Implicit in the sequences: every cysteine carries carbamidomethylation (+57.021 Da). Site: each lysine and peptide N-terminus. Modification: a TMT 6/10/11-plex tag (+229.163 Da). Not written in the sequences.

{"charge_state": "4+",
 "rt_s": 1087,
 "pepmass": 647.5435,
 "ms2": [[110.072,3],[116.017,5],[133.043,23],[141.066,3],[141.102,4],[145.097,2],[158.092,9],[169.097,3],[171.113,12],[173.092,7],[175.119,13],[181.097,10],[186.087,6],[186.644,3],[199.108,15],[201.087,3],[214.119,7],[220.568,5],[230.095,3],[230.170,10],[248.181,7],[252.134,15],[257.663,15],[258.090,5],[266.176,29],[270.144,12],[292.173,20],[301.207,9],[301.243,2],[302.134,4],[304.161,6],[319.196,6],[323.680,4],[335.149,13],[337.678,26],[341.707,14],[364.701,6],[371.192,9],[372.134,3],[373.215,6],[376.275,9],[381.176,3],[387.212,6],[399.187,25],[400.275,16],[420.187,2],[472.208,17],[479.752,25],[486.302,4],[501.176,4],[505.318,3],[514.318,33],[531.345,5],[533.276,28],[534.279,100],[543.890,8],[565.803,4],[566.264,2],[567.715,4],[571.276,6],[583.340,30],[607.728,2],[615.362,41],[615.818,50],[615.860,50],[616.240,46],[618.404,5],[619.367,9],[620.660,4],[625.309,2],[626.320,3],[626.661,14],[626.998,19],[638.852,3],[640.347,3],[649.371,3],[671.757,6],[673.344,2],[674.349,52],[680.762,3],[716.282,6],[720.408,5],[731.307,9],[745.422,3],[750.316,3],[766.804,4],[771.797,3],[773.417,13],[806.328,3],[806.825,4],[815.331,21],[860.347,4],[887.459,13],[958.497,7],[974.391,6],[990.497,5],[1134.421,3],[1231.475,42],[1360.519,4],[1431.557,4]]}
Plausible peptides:
1. AVNCVNAPTAEPCNECVHCR - firm, 99%
Monoisotopic mass: 2586.1399 Da
Precursor mass error: +1.9 ppm
Matched intensity: 41%
Backbone bonds with an ion: 19 of 19
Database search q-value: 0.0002
Protein: DNA polymerase III subunit gamma/tau (dnaX, A0ABX6NKG0)
Protein positions: 60-79
Species: Oceanidesulfovibrio marinus
Precursor neutral mass: 2586.145 Da
Matched peaks:
  175.119 y1+
  335.149 y2+
  472.208 y3+
  571.276 y4+
  731.307 y5+
  860.347 y6+
  974.391 y7+
  1134.421 y8+
  567.715 y8++
  1231.475 y9+
  616.240 y9++
  1360.519 y10+
  680.762 y10++
  1431.557 y11+
  716.282 y11++
  766.804 y12++
  815.331 y13++
  543.890 y13+++
  301.207 b1+
  400.275 b2+
  514.318 b3+
  674.349 b4+
  773.417 b5+
  887.459 b6+
  958.497 b7+
  158.092 y1-NH3+
  607.728 y9-NH3++
  671.757 y10-H2O++
  806.328 y13-H2O++
  806.825 y13-NH3++
  745.422 a5+
  252.134 int. APT-H2O
  270.144 int. APT
  302.134 int. TAE
  372.134 int. PCN
  399.187 int. PTAE
  501.176 int. EPCN
  110.072 imm(H)
  133.043 imm(C(cam))
  230.170 tag ion

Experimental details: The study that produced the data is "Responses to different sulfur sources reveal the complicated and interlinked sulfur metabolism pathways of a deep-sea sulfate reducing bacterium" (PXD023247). Sample: Oceanidesulfovibrio marinus. Conditions of this sample: run type: fraction series; strain: CS1; material: cells. Digestion: trypsin. The mass spectrometer used was Q Exactive Plus, with HCD as the fragmentation method.